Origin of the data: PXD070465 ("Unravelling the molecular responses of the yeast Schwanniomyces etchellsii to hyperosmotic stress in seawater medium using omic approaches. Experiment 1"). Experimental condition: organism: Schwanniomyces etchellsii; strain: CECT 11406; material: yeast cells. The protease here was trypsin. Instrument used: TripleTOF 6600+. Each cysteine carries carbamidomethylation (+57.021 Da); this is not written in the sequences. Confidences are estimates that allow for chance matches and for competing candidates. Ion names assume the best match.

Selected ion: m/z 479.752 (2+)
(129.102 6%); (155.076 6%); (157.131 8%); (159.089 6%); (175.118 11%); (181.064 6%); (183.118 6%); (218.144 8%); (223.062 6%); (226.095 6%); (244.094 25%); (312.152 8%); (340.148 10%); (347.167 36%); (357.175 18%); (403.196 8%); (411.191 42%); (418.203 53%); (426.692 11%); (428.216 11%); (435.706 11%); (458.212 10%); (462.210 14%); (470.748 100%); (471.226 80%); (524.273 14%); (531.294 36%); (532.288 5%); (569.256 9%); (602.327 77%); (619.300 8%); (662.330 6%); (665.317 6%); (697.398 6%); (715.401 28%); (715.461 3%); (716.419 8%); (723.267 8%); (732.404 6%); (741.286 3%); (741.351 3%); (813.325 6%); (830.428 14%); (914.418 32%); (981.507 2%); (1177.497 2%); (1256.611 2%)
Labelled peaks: y1 +R 175.118, y3 +GD 347.167, y4 +A 418.203, y5 +L 531.294, y6 +A 602.327, y7 +I 715.401, y8 +D 830.428, b2 +QD 244.094, b3 +I 357.175, b4 +A 428.216, y7-H2O 697.398, b3-NH3 340.148, b4-NH3 411.191, b5-NH3 524.273, parent-H2O 2+ 470.748
Match: QDIALAGDR [high]
PTMs: none | Chemical formula: C39H67N13O15 | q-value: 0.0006 | Neutral mass: 957.489 Da